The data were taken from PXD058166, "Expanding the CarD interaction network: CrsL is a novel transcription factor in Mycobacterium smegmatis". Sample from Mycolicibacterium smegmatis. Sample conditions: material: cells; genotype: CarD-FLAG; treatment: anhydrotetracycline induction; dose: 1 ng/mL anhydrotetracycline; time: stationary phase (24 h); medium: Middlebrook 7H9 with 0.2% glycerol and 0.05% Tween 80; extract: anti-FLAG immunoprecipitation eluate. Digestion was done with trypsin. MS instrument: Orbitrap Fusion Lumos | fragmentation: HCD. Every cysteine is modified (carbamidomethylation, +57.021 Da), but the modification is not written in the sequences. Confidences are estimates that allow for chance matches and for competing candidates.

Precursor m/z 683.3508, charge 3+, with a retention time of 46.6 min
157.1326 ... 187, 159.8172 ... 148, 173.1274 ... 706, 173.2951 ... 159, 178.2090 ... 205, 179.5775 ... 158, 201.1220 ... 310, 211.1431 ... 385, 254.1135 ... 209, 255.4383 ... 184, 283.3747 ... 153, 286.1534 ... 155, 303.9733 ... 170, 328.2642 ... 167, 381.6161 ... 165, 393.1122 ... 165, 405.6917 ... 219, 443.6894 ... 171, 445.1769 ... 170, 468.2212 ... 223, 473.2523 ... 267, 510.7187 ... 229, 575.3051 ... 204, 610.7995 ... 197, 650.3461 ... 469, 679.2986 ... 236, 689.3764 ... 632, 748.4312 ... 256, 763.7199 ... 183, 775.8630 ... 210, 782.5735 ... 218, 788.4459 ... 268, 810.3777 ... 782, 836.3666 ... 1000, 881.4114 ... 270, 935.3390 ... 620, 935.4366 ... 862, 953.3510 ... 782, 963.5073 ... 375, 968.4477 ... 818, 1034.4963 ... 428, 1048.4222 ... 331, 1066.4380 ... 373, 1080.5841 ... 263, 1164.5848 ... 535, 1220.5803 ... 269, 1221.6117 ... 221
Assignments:
ion	m/z
y(6)	650.3461
y(7)	810.3777
y(7)++	405.6917
y(8)	881.4114
y(9)	968.4477
b(2)	211.1431
b(11)	1080.5841
b(10)-H2O	963.5073
Shortlist:
* LPPPLSSTTSVSACGEAFVK (prob. 90%)
Modified residues: only the fixed ones
Error: +0.5 ppm
Cleavages seen: 5 of 19
Protein match: Short-chain dehydrogenase/reductase SDR (MSMEI_4090, I7FPA9)
Neutral mass: 2047.031 Da